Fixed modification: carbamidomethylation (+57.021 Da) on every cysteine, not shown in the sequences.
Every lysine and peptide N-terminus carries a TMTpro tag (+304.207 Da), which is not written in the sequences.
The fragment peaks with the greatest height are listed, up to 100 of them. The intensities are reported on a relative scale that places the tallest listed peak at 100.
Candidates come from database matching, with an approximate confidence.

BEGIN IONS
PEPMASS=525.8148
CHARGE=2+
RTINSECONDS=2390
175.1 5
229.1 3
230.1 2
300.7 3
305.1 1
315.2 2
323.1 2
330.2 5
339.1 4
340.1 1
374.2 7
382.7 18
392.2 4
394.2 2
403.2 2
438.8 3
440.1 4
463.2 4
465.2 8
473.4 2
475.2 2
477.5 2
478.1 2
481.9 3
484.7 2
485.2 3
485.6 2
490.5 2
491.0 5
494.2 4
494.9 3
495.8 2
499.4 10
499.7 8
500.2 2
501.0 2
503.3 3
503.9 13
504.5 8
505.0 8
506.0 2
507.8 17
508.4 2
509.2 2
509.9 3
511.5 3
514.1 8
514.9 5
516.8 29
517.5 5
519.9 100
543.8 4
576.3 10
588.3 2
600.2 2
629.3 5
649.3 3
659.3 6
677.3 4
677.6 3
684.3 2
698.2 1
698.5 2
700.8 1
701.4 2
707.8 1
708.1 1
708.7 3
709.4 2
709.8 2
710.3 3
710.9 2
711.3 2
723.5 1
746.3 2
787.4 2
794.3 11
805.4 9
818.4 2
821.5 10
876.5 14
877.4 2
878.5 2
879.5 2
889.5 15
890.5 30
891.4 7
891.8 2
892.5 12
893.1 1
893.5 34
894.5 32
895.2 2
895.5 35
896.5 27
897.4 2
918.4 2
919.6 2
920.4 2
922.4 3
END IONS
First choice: SALTQAR
Conf.: probable
Not ruled out: nothing close
Monoisotopic mass: 1049.6154 Da | Precursor mass error: -0.3 ppm | Bond coverage: 6 of 6 | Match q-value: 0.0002 | Protein: Putative ROK-family transcriptional regulator (KY5_2799, A0A291Q8K2)
Peak identities: y1 (175.1), y3 (374.2), b1 (392.2), b2 (463.2), prec-H2O++ (516.8), b3 (576.3), y5 (588.3), b4 (677.3), b5-H2O (787.4), b5 (805.4), b6 (876.5), b6 M+1 (877.4)

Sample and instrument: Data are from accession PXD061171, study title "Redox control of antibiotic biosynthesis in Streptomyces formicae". Organism: Streptomyces formicae. Conditions of this sample: material: whole-cell biomass; medium: SFM agar; time: 5 days growth. Digested with trypsin. Tandem mass spectra were obtained on Orbitrap Eclipse by means of CID fragmentation. Fragment tolerance: 0.5 m/z.